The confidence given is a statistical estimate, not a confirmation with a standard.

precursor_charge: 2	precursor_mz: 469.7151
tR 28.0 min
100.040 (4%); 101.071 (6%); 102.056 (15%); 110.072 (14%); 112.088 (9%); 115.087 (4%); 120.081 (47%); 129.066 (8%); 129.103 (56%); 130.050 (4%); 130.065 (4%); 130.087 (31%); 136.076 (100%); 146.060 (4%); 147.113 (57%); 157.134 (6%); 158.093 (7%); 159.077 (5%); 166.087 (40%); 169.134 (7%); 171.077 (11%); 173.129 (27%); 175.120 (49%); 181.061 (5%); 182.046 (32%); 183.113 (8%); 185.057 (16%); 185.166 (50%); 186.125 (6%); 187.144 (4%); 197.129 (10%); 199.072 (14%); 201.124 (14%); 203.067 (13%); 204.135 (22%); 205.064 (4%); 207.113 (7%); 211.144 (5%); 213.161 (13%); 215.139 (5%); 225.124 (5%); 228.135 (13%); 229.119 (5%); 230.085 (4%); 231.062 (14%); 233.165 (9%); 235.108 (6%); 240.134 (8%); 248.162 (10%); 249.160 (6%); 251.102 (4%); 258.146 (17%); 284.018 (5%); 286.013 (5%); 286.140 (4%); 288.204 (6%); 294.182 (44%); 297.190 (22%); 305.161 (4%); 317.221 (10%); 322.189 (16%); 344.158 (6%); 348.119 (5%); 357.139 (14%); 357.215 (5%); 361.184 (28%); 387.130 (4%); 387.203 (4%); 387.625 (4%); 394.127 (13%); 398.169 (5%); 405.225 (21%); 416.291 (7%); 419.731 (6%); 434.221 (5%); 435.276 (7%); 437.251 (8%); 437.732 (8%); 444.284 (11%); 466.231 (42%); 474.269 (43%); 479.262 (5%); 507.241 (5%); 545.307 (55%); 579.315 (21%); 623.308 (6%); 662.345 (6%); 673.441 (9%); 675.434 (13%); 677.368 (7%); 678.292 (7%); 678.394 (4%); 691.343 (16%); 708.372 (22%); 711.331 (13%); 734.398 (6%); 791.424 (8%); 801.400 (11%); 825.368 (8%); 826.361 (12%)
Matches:
  DDYALGER (99%)
PTMs: none; Molecular formula: C39H59N11O16; Calculated monoisotopic mass: 937.4141 Da; Mass error: +1.6 ppm; Protein match: E3 ubiquitin-protein ligase RNF126 (RNF126, Q9BV68); Protein's organism: Homo sapiens
Peak annotations: 102.056 immonium E, 112.088 immonium R-NH3, 136.076 immonium Y, 158.093 y1-NH3, 175.120 y1, 203.067 a2, 231.062 b2, 344.158 y3-NH3, 361.184 y3, 394.127 b3, 474.269 y4, 545.307 y5, 691.343 y6-NH3, 708.372 y6
Looks chimeric with: LDGFGDSTK (2+, m/z 470.23): 147.113 y1, 229.119 b2, 248.162 y2, 286.140 b3, 507.241 y5, 711.331 y7, 826.361 y8

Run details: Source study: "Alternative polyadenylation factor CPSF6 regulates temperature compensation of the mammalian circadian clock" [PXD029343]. In terms of species, the sample is from Homo sapiens. Recorded for this sample: strain: U-2 OS; material: cells. The protein sample was treated with trypsin for digestion. Fragmentation was carried out by HCD, with Q Exactive HF as the instrument.